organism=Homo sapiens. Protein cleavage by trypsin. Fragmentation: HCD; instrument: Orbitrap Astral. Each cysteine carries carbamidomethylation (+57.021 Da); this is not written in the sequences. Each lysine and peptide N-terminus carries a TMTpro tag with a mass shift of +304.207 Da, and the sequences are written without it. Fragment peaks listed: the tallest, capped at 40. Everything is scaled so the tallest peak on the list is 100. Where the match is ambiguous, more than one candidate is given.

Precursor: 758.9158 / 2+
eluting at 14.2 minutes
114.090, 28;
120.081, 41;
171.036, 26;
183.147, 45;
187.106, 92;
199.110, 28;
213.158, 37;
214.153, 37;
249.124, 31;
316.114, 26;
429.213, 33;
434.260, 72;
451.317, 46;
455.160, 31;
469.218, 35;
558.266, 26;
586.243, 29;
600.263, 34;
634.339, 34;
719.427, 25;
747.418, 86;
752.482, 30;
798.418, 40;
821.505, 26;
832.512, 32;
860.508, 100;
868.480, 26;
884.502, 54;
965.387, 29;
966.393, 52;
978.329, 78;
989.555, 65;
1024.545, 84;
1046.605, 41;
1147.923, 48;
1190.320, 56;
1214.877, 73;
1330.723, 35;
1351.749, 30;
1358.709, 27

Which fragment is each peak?
187.106,y2 +PA
434.260,b1 +E
634.339,b3 +AE
747.418,b4 +L
860.508,b5 +L
989.555,b6 +E
1330.723,b9 +PLM
719.427,a4
832.512,a5

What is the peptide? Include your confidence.
EAELLEPLMPA, confident

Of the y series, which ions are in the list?
y2.

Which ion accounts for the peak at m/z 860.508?
Assignment for m/z 860.508: b5, i.e. the first 5 residues (EAELL), charge 1+.

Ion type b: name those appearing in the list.
b1, b3, b4, b5, b6 and b9.